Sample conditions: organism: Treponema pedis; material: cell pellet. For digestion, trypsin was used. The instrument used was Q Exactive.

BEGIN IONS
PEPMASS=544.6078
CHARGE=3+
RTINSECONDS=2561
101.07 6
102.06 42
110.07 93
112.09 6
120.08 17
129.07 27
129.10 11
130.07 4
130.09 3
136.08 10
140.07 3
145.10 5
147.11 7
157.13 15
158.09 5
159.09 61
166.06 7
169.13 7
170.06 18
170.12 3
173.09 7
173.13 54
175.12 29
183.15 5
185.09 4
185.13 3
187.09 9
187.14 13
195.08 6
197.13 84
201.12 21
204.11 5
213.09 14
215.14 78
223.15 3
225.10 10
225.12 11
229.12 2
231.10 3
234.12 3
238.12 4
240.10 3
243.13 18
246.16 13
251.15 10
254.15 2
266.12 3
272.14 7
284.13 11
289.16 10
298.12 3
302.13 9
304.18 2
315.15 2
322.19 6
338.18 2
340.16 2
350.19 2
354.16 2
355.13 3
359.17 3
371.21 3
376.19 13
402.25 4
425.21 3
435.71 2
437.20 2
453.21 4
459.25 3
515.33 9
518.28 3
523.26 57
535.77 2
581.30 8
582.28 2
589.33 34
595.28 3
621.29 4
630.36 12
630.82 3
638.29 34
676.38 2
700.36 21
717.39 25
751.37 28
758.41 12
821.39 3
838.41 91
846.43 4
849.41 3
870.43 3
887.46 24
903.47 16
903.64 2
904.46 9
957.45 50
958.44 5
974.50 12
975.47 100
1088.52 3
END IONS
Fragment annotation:
175.12 → y1
289.16 → y2
376.19 → y3
523.26 → y4
638.29 → y5
751.37 → y6
838.41 → y7
975.47 → y8
630.82 → y11^2+
243.13 → b2
158.09 → y1-NH3
272.14 → y2-NH3
359.17 → y3-NH3
821.39 → y7-NH3
957.45 → y8-H2O
958.44 → y8-NH3
535.77 → y9-H2O^2+
225.12 → b2-H2O
354.16 → b3-H2O
102.06 → a1
215.14 → a2
145.10 → internal-TA-CO
157.13 → internal-AI-CO
173.09 → internal-TA
185.13 → internal-AI
213.09 → internal-ET-H2O
223.15 → internal-IH-CO
225.10 → internal-HS
229.12 → internal-ID
231.10 → internal-ET
251.15 → internal-IH
284.13 → internal-ETA-H2O
302.13 → internal-ETA
322.19 → internal-AIH
338.18 → internal-IHS
453.21 → internal-HSID
110.07 → immonium H
112.09 → immonium R-NH3
120.08 → immonium F
Peptide call: EIETAIHSIDFSNR (0.99)
PTMs: none
Calculated mass: 1630.7951 Da
Precursor error: +4.0 ppm
Cleavages seen: 10 of 13
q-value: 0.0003
Protein: M16 family peptidase (TPE_0403, S6A7Y6)
Protein positions: 377-390
Observed mass: 1630.802 Da
Order not shown by the fragments: E1-I2, T4-I6
Likely also present: SLEQDLLNR [z=2] - b2 201.12, y3 402.25, y4 515.33, y5 630.36, y7 887.46